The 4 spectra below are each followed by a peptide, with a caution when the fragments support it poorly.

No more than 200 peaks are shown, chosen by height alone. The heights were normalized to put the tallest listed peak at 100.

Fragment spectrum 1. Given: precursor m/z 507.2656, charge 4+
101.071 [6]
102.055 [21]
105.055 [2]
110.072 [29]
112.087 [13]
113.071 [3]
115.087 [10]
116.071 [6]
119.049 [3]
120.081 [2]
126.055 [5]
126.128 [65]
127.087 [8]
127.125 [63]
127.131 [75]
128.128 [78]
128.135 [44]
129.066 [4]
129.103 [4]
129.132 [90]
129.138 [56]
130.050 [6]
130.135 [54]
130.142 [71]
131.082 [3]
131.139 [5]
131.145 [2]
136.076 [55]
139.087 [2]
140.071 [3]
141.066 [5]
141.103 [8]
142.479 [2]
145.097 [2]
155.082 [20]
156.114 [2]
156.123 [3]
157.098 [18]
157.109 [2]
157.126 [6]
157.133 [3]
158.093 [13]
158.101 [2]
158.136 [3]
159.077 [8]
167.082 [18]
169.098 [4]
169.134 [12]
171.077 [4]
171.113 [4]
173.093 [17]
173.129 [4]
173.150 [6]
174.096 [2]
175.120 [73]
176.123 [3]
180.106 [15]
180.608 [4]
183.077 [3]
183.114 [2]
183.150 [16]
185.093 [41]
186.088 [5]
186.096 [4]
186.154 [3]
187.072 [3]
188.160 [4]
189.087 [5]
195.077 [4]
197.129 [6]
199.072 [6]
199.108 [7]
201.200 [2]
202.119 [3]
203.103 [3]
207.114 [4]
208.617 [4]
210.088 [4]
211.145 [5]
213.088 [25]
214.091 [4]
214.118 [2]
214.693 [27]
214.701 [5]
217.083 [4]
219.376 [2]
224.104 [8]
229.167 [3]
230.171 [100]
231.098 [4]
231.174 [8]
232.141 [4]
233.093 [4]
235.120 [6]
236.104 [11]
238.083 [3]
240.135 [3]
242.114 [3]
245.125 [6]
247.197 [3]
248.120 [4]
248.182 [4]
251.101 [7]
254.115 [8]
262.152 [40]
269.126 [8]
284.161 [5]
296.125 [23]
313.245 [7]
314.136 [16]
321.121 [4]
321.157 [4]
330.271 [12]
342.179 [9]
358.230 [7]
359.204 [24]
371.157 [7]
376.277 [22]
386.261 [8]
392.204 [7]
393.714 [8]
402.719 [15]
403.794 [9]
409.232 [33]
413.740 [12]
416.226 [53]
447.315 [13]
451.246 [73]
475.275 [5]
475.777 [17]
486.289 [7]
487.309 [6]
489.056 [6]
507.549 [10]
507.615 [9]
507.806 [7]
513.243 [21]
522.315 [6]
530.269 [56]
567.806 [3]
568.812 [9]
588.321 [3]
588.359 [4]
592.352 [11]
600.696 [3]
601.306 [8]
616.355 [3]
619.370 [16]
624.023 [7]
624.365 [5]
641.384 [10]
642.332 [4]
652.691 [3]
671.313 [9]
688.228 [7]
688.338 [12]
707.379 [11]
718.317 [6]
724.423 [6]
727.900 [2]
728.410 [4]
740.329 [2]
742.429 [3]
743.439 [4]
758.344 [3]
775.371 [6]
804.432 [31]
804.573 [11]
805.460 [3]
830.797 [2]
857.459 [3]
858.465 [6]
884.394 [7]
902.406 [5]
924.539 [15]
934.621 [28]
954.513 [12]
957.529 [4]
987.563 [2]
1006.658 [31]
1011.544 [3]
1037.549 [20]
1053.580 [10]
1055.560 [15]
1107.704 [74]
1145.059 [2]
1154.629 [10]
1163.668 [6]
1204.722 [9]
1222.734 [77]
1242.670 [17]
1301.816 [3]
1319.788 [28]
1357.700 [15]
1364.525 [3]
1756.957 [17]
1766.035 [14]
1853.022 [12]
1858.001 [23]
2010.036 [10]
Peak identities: 102.055 is Imm-E, 112.087 is Imm-R-NH3, 126.128 is reporter ion, 127.125 is reporter ion, 127.131 is reporter ion, 128.128 is reporter ion, 128.135 is reporter ion, 129.132 is reporter ion, 129.138 is reporter ion, 130.135 is reporter ion, 130.142 is reporter ion, 131.139 is reporter ion, 131.145 is reporter ion, 157.109 is y1-H2O+, 158.093 is y1-NH3+, 169.134 is a2+, 175.120 is y1+, 176.123 is y1+ isotope, 180.106 is y3++, 180.608 is y3++ isotope, 197.129 is b2+, 208.617 is y4++, 224.104 is GPS-H2O internal, 230.171 is tag ion, 231.174 is tag ion isotope, 242.114 is GPS internal, 245.125 is y2-NH3+, 262.152 is y2+, 269.126 is NGP internal, 284.161 is b3+, 296.125 is PSE-H2O internal, 314.136 is PSE internal, 342.179 is y3-NH3+, 359.204 is y3+, 371.157 is PSEG internal, 416.226 is y4+, 513.243 is y5-NH3+, 530.269 is y5+, 568.812 is b9-H2O++, 588.359 is K[+229.1629]ET internal, 601.306 is y6+, 641.384 is EGPK[+229.1629] internal, 671.313 is y7-NH3+, 688.338 is y7+, 758.344 is y8-NH3+, 775.371 is y8+, 924.539 is b7+, 1053.580 is b8+, 1154.629 is b9+
Likeliest peptide: VPSEGPK[+229.1629]ETPSSANGPSR [99%]
Monoisotopic mass: 2025.0330 Da | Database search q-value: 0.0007 | Organism: Homo sapiens

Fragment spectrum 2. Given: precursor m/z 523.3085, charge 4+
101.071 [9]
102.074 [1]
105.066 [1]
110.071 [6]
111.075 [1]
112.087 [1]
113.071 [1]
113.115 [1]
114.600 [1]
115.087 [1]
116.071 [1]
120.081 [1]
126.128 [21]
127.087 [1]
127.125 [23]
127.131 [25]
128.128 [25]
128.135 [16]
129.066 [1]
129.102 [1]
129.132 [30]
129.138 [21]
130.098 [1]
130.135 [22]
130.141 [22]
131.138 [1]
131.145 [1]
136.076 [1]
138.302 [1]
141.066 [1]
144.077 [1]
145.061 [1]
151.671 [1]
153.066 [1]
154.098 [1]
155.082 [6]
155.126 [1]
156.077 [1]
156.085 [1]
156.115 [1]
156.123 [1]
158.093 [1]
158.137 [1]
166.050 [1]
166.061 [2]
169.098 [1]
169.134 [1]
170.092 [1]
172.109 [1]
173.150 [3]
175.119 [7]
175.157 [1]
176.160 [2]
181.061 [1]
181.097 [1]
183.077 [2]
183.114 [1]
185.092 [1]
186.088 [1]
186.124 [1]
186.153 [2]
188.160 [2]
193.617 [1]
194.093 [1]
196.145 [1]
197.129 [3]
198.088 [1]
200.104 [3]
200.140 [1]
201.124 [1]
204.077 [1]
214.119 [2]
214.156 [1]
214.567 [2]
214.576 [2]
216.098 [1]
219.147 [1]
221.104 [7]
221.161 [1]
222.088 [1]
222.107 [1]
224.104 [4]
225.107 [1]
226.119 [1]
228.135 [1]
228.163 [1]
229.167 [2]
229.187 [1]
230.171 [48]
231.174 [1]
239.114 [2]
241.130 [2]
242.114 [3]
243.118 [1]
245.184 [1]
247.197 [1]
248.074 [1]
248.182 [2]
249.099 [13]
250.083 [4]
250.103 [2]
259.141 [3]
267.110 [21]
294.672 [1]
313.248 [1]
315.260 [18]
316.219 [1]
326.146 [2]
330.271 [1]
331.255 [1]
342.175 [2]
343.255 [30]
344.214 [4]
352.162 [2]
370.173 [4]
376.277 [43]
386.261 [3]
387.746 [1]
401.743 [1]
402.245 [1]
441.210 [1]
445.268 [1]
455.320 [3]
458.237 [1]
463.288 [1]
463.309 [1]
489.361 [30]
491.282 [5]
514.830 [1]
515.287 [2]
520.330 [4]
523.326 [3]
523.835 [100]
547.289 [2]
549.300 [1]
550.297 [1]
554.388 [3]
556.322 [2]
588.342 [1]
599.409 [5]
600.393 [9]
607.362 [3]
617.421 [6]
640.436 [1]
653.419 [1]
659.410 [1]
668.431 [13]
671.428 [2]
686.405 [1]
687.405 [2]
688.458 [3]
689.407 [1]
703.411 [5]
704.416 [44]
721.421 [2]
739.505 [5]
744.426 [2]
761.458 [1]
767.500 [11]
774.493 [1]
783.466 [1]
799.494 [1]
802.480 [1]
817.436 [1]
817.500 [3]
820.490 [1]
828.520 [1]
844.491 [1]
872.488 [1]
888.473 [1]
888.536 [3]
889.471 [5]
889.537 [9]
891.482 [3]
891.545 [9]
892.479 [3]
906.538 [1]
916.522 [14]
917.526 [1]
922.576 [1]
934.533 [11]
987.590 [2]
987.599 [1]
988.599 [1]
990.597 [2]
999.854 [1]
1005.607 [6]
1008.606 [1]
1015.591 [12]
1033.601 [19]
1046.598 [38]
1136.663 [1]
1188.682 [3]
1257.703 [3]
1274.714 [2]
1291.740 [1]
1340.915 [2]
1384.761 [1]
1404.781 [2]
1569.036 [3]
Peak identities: 101.071 is Imm-Q, 102.074 is Imm-Q isotope, 110.071 is Imm-H, 111.075 is Imm-H isotope, 126.128 is reporter ion, 127.125 is reporter ion, 127.131 is reporter ion, 128.128 is reporter ion, 128.135 is reporter ion, 129.132 is reporter ion, 129.138 is reporter ion, 130.135 is reporter ion, 130.141 is reporter ion, 131.138 is reporter ion, 131.145 is reporter ion, 224.104 is PGS-H2O internal, 225.107 is PGS-H2O internal isotope, 230.171 is tag ion, 231.174 is tag ion isotope, 239.114 is a2+, 242.114 is PGS internal, 243.118 is PGS internal isotope, 245.184 is y2++, 249.099 is b2-H2O+, 250.103 is b2-H2O+ isotope, 267.110 is b2+, 370.173 is PGSQ internal, 376.277 is y1+, 401.743 is b5-H2O++, 402.245 is b5-H2O++ isotope, 441.210 is PGSQA internal, 489.361 is y2+, 554.388 is PK[+229.1629]V internal, 599.409 is y3-H2O+, 600.393 is y3-NH3+, 617.421 is y3+, 668.431 is PK[+229.1629]VN internal, 671.428 is y4-NH3+, 688.458 is y4+, 703.411 is b4-H2O+, 721.421 is b4+, 767.500 is PK[+229.1629]VNV internal, 799.494 is y5-NH3+, 802.480 is b5-H2O+, 820.490 is b5+, 906.538 is a6+, 916.522 is b6-H2O+, 917.526 is b6-H2O+ isotope, 934.533 is b6+, 1005.607 is a7+, 1015.591 is b7-H2O+, 1033.601 is b7+, 1274.714 is b10+, 1384.761 is b11-H2O+
Likeliest peptide: EHPK[+229.1629]VNVPGSQAQLK[+229.1629] [99%]
Monoisotopic mass: 2089.2050 Da | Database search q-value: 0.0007 | Organism: Homo sapiens

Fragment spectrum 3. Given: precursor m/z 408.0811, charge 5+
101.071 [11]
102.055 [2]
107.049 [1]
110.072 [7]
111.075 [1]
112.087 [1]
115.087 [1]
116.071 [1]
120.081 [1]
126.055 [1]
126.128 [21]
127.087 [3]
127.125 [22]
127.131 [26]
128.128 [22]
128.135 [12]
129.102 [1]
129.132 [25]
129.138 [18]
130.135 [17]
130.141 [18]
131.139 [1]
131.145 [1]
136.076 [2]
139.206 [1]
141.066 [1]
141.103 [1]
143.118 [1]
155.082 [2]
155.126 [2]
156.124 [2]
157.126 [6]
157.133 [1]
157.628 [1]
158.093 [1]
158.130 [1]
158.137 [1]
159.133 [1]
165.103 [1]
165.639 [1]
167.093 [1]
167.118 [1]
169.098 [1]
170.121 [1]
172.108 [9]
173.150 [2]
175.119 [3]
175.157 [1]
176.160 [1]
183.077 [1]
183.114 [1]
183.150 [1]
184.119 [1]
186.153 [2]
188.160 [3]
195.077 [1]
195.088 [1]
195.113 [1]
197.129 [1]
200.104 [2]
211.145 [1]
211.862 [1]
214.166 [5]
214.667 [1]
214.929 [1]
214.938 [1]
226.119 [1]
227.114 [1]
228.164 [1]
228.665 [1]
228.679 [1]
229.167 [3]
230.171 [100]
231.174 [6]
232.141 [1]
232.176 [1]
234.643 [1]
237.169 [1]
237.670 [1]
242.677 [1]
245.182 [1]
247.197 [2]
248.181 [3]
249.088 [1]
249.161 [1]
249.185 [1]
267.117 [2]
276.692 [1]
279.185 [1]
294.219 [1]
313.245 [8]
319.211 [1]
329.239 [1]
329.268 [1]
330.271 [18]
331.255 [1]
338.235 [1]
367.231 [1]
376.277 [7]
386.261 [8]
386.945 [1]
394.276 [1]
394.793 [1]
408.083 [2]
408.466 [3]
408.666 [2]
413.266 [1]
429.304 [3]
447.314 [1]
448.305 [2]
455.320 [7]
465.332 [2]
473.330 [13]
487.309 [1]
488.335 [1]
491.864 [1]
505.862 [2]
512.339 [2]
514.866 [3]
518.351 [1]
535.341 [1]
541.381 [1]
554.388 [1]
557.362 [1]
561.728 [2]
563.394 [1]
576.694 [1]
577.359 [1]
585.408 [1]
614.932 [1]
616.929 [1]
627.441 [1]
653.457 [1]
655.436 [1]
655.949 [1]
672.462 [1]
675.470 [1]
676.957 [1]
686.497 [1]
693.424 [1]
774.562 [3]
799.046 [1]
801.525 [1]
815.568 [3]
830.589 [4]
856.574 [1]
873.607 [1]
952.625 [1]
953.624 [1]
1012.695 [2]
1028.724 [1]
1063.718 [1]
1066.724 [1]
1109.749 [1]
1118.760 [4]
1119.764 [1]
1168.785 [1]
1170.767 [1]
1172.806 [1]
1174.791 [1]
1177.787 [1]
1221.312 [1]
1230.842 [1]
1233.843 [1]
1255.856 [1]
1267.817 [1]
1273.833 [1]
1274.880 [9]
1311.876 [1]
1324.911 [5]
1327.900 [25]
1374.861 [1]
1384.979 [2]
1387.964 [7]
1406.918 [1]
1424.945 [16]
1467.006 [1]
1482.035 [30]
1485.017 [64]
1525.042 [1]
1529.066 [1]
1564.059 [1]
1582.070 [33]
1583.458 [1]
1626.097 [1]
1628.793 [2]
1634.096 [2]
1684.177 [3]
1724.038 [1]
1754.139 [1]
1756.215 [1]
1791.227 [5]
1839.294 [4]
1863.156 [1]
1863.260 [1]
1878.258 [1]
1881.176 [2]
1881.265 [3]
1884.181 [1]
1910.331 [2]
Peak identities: 126.128 is reporter ion, 127.125 is reporter ion, 127.131 is reporter ion, 128.128 is reporter ion, 128.135 is reporter ion, 129.132 is reporter ion, 129.138 is reporter ion, 130.135 is reporter ion, 130.141 is reporter ion, 131.139 is reporter ion, 131.145 is reporter ion, 228.164 is b2++, 228.665 is b2++ isotope, 230.171 is tag ion, 231.174 is tag ion isotope, 232.176 is tag ion 2nd isotope, 237.169 is y2++, 237.670 is y2++ isotope, 276.692 is b3++, 330.271 is a1+, 376.277 is y1+, 408.083 is precursor^5, 455.320 is b2+, 473.330 is y2+, 535.341 is b3-NH3+, 655.436 is PISK[+229.1629] internal, 830.589 is y3+, 1012.695 is PISK[+229.1629]K[+229.1629] internal, 1109.749 is PPISK[+229.1629]K[+229.1629] internal, 1274.880 is y5+, 1387.964 is y6+, 1467.006 is y7-H2O+, 1485.017 is y7+, 1564.059 is b8+, 1582.070 is y8+
Likeliest peptide: [+229.1629]-KPPPISK[+229.1629]K[+229.1629]PK[+229.1629] [50%]; else K[+229.1629]PPPISK[+229.1629]K[+229.1629]PK[+229.1629] [45%]
The peaks do not settle the modification site.
Organism: Homo sapiens

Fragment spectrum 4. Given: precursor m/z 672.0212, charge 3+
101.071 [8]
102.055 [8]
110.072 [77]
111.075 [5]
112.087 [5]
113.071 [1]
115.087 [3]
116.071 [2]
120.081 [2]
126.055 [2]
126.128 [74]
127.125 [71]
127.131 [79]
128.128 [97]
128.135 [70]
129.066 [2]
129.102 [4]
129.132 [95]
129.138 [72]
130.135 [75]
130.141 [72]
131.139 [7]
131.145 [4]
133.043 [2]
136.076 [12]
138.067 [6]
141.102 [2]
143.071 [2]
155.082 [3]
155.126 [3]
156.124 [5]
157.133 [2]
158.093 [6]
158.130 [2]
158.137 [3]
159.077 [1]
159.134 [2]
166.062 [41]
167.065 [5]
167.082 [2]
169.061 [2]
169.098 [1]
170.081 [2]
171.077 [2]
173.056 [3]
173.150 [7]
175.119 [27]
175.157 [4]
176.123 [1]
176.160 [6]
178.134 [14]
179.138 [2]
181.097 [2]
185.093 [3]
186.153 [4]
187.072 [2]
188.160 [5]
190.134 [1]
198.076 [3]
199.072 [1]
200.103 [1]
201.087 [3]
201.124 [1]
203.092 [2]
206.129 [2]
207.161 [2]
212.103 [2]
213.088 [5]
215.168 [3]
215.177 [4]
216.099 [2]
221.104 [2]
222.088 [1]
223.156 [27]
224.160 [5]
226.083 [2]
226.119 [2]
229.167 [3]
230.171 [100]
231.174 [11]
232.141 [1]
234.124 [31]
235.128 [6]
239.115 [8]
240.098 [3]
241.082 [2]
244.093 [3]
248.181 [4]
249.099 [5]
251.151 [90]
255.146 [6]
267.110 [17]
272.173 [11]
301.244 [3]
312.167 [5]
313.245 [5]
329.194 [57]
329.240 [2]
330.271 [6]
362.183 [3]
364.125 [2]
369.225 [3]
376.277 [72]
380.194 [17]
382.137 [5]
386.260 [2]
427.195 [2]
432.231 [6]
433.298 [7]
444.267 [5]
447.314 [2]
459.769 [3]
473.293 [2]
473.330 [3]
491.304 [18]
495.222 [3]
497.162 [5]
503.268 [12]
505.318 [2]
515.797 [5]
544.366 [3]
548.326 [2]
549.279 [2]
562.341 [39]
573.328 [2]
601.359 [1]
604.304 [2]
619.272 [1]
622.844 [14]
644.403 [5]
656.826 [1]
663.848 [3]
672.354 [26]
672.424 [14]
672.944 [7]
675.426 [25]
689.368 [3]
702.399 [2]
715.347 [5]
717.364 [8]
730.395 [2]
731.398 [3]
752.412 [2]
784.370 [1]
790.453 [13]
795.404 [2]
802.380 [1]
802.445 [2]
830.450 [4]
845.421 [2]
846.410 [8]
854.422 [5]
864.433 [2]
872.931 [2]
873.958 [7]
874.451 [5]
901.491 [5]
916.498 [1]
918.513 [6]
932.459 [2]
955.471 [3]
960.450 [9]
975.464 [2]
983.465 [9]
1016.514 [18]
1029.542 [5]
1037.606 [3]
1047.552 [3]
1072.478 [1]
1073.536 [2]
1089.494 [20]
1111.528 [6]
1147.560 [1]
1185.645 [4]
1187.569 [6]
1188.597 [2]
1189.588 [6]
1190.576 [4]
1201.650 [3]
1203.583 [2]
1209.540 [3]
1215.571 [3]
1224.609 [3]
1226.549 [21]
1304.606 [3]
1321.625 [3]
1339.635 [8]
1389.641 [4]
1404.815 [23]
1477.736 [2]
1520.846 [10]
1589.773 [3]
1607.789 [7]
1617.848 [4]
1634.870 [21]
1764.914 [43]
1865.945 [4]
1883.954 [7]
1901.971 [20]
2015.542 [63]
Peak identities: 101.071 is Imm-Q, 102.055 is Imm-E, 110.072 is Imm-H, 111.075 is Imm-H isotope, 126.128 is reporter ion, 127.125 is reporter ion, 127.131 is reporter ion, 128.128 is reporter ion, 128.135 is reporter ion, 129.132 is reporter ion, 129.138 is reporter ion, 130.135 is reporter ion, 130.141 is reporter ion, 131.139 is reporter ion, 131.145 is reporter ion, 223.156 is a2+, 224.160 is a2+ isotope, 230.171 is tag ion, 231.174 is tag ion isotope, 251.151 is b2+, 362.183 is b3-H2O+, 364.125 is HED-H2O internal, 376.277 is y1+, 380.194 is b3+, 382.137 is HED internal, 473.293 is y2-H2O+, 491.304 is y2+, 495.222 is b4+, 497.162 is HEDD internal, 562.341 is y3+, 675.426 is y4+, 717.364 is EDDK[+229.1629] internal, 730.395 is DK[+229.1629]EQ internal, 790.453 is y5+, 901.491 is y6-NH3+, 918.513 is y6+, 1029.542 is y7-H2O+, 1047.552 is y7+, 1224.609 is b8+, 1321.625 is b9-H2O+, 1339.635 is b9+, 1404.815 is y8+, 1617.848 is y10-NH3+, 1634.870 is y10+, 1883.954 is y12-NH3+
Likeliest peptide: LHEDDK[+229.1629]EQDIADK[+229.1629] [99%]
Monoisotopic mass: 2013.0420 Da | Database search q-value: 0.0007 | Organism: Homo sapiens

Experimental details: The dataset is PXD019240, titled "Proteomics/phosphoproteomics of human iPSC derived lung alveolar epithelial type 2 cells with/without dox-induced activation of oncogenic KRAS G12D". The sample derives from Homo sapiens. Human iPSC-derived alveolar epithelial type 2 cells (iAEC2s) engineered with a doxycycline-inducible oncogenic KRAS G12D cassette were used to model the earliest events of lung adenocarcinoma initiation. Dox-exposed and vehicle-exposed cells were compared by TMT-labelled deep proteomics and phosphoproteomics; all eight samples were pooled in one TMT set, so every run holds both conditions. Tryptic digestion, TMT 10-plex labelling of eight samples, pooling, basic reversed-phase HPLC into 12 fractions; each fraction analysed directly for proteome and after phosphopeptide enrichment; HCD on Q Exactive HF-X; MaxQuant/Andromeda peak lists. The digest was prepared with trypsin. The instrument was Q Exactive HF-X. Multiply charged fragments may be listed at their singly charged m/z, since the data were charge-deconvoluted.